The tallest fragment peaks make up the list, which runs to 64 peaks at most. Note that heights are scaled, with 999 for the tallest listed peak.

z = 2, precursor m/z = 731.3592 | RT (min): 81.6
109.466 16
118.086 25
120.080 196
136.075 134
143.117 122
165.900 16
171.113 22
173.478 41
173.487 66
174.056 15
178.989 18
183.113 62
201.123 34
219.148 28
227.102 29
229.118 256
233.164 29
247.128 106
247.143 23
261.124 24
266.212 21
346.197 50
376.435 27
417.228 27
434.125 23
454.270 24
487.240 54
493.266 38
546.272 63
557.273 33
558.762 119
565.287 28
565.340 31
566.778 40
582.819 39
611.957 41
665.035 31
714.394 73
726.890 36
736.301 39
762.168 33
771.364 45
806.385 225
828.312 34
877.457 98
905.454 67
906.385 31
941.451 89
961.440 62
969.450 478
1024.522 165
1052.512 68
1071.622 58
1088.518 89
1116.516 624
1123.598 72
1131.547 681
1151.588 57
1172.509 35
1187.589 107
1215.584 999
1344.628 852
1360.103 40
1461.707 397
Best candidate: RLM[Oxidation]EPYYFVEV
Certainty: firm, 99%
Modified residues: oxidation on M3; Calculated monoisotopic mass: 1460.7010 Da; Precursor mass error: +2.0 ppm; Intensity explained: 69%; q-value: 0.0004; Organism: Homo sapiens; Residues the ladder does not order: R1-M3, P5-Y6
Fragment matches:
m/z 118.086: y_1
m/z 120.080: imm(F)
m/z 136.075: imm(Y)
m/z 219.148: internal FV-CO
m/z 227.102: internal EP
m/z 229.118: y_2-H2O
m/z 247.128: y_2
m/z 247.143: internal FV
m/z 261.124: internal PY
m/z 346.197: y_3
m/z 417.228: b_3
m/z 493.266: y_4
m/z 546.272: b_4
m/z 558.762: b_8++
m/z 806.385: b_6
m/z 905.454: b_7-CH4SO
m/z 941.451: a_7
m/z 969.450: b_7
m/z 1052.512: b_8-CH4SO
m/z 1088.518: a_8
m/z 1116.516: b_8
m/z 1151.588: b_9-CH4SO
m/z 1187.589: a_9
m/z 1215.584: b_9
m/z 1344.628: b_10
m/z 1461.707: p

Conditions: The sample originates from Homo sapiens. Experimental condition: run type: fraction series; strain: SK-N-MC expressing HLA-A*02:01; material: cells; health: Ewing sarcoma; treatment: untreated; extract: HLA class I peptides (bb7.2 immunoprecipitation); fraction: 5. These peptides were analyzed without prior protease digestion. Instrument used: Orbitrap Fusion.